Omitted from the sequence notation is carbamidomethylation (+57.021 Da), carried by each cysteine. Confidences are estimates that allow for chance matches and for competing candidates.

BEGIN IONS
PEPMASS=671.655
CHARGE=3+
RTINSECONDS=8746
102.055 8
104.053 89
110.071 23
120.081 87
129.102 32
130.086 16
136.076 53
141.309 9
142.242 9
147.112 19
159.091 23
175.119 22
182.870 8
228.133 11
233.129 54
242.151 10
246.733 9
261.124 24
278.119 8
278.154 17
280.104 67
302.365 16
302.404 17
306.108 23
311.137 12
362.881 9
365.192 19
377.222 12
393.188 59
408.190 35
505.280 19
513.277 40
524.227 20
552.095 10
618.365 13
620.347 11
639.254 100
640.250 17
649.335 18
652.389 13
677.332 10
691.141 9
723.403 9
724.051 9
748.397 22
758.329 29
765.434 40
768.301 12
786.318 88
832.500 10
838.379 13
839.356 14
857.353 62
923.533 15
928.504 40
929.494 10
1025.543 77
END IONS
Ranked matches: {"[Formyl]-HNIMDFAMPYFIQVMK": "high"}
Molecular formula: C93H137N21O23S3
Theoretical neutral mass: 2011.9358 Da
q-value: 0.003
Precursor neutral mass: 2011.943 Da
Stretches of unproven order: H1-N2
Labelled peaks: 104.053 imm. M | 110.071 imm. H | 120.081 imm. F | 129.102 y1-H2O | 130.086 y1-NH3 | 136.076 imm. Y | 147.112 y1 | 228.133 int(NI) | 242.151 int(IQ) | 261.124 y2-NH3 | 278.154 y2 | 280.104 b2 | 311.137 int(YF) | 365.192 a3 | 377.222 y3 | 393.188 b3 | 408.190 int(PYF) | 505.280 y4 | 513.277 y8^2 | 524.227 b4 | 618.365 y5 | 639.254 b5 | 640.250 b5 M+1 | 649.335 int(PYFIQ) | 748.397 y6-NH3 | 758.329 a6 | 765.434 y6 | 786.318 b6 | 839.356 b7-H2O | 857.353 b7 | 928.504 y7 | 929.494 y7 M+1 | 1025.543 y8

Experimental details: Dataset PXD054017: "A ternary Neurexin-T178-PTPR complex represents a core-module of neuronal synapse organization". Species listed for the study: Mus musculus and Rattus norvegicus. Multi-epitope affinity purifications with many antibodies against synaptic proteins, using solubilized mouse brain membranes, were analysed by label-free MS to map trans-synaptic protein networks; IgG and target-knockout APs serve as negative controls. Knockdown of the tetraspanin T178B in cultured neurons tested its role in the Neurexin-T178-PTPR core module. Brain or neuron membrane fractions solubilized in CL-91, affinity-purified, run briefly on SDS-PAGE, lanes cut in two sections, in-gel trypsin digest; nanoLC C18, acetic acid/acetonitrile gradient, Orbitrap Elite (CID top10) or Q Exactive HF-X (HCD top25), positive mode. Sample conditions: material: brain membrane fraction; treatment: none (input membranes); method: Q Exactive HF-X, HCD top25. Proteins were subjected to digestion with trypsin. MS2 fragmentation method: HCD.